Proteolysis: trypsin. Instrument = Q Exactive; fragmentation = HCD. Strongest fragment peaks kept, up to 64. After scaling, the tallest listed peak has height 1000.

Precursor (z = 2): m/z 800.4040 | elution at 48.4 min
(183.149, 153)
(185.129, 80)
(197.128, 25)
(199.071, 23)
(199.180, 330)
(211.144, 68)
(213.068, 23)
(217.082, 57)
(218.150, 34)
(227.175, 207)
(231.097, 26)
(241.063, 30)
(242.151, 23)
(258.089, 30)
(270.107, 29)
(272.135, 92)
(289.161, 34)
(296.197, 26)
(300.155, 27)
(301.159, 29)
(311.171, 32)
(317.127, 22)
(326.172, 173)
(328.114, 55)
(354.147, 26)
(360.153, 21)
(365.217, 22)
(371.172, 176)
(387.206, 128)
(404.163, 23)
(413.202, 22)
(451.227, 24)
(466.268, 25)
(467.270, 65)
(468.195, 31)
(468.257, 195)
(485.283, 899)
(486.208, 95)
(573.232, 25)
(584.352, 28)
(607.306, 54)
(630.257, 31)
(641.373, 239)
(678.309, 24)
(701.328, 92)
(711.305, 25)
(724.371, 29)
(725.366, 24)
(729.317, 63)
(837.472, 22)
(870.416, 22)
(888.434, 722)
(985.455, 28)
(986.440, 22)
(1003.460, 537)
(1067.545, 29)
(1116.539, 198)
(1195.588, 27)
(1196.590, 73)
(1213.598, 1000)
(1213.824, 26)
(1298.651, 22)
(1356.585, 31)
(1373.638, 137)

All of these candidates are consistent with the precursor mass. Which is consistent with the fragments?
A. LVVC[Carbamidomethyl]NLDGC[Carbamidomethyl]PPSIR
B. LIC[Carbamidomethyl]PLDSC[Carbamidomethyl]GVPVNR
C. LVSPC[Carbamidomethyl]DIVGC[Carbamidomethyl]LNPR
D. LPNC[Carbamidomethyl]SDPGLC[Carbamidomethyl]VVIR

B
Matching b and y ions: 0 for A, 12 for B, 0 for C and 1 for D.

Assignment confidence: 99%
Explained peaks: {"y2": 289.161, "y4": 485.283, "y5": 584.352, "y6": 641.373, "y8": 888.434, "y9": 1003.460, "y10": 1116.539, "y11": 1213.598, "y11²⁺": 607.306, "y12": 1373.638, "b2": 227.175, "b3": 387.206, "y2-NH3": 272.135, "y4-H2O": 467.270, "y4-NH3": 468.257, "y8-H2O": 870.416, "y9-H2O": 985.455, "y9-NH3": 986.440, "y11-H2O": 1195.588, "y12-H2O²⁺": 678.309, "a2": 199.180, "internal PL-CO": 183.149, "internal VP": 197.128, "internal PL": 211.144, "internal C[Carbamidomethyl]P": 258.089, "internal VPV": 296.197, "internal PVN": 311.171, "internal C[Carbamidomethyl]GV": 317.127, "internal PLD": 326.172, "internal IC[Carbamidomethyl]P": 371.172, "internal SC[Carbamidomethyl]GV": 404.163, "internal PLDS": 413.202, "internal PLDSC[Carbamidomethyl]": 573.232, "internal PLDSC[Carbamidomethyl]G": 630.257}